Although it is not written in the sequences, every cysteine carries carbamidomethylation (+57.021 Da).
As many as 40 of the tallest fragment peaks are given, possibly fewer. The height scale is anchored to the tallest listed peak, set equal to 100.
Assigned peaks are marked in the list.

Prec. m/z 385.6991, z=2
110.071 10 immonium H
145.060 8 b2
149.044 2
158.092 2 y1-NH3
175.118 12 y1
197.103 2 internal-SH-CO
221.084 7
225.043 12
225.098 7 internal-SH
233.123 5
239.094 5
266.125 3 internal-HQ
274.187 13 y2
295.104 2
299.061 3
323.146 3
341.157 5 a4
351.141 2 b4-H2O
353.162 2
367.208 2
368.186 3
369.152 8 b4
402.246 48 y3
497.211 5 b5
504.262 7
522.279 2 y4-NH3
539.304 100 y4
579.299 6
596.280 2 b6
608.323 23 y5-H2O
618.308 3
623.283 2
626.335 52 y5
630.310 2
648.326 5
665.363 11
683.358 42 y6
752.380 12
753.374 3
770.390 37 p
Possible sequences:
  SGSHQVR (99%)
Mods: none | Elemental formula: C30H51N13O11 | Calculated monoisotopic mass: 769.3831 Da | Error: +0.7 ppm | Bonds covered: 6 of 6 | From protein: Endoplasmic reticulum chaperone BiP (Hsc70-3, P29844) | Position in protein: 300-306 | Species: Drosophila melanogaster | Precursor neutral mass: 769.384 Da

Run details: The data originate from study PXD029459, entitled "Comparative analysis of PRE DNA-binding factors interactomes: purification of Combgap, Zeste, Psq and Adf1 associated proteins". Taxonomy: Drosophila melanogaster. Conditions of this sample: strain: S2 cells; material: nuclear extract; extract: immunoprecipitation eluate. Enzymatic digestion was performed using trypsin. Data were collected on Orbitrap Fusion Lumos.